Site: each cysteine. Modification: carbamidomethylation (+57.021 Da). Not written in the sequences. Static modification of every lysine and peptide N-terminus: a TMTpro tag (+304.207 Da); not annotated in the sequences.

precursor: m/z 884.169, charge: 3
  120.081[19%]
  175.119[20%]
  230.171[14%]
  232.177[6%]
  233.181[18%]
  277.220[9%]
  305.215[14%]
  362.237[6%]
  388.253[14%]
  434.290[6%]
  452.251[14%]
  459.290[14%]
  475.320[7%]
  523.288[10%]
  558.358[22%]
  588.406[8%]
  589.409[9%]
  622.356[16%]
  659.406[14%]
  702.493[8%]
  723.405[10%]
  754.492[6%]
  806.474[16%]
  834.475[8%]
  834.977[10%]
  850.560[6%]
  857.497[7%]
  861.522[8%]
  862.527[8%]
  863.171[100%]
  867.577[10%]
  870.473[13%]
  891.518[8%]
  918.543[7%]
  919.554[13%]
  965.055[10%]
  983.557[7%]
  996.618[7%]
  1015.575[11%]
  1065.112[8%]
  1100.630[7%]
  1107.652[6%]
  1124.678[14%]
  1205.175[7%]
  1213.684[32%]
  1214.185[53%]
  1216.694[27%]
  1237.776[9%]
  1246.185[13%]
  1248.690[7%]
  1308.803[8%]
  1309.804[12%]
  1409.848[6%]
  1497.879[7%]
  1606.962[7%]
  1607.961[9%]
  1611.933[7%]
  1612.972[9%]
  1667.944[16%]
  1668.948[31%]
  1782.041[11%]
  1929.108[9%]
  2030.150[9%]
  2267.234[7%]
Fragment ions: immonium F (120.08); y1 (175.12); cleaved tag (305.22); y4²⁺ (434.29); b1 (452.25); b2-CH4SO (459.29); b2 (523.29); b3-CH4SO (558.36); y2-H2O (589.41); b3 (622.36); b4-CH4SO (659.41); b4 (723.41); y3 (754.49); b5-CH4SO (806.47); y12²⁺ (834.48); y12²⁺+i (834.98); y4 (867.58); b5 (870.47); b6-CH4SO (919.55); b6 (983.56); y5 (996.62); y6-NH3 (1107.65); y6 (1124.68); y8 (1308.80); y8+i (1309.80); y9 (1409.85); y12 (1667.94); y12+i (1668.95)
Proposed peptides: {"M(+15.99)AVTFIGNSTAIQELFKR": "firm"}
Modifications: oxidation on M1
Elemental formula: C107[13C]14H198N26[15N]4O33S
Calculated mass: 2649.4809 Da
Matched intensity: 42%
Order not shown by the fragments: G7-S9, A11-I12, F16-K17

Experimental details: This one is from Homo sapiens. Thermal proteome profiling of 20 childhood B cell precursor acute lymphoblastic leukemia cell lines was used to detect functional proteoform groups from peptide melting curves and to link proteoform thermal stability to drug sensitivity. Each TMTpro 16-plex set combines eight heating temperatures (41–63 °C) of two cell lines and was deeply fractionated by HiRIEF before LC-MS/MS. Sample details: material: cells; health: childhood B cell precursor acute lymphoblastic leukemia; extract: soluble protein after heat treatment; fraction: 56. The peptides result from digestion with trypsin. Run on Q Exactive HF, fragmented with HCD.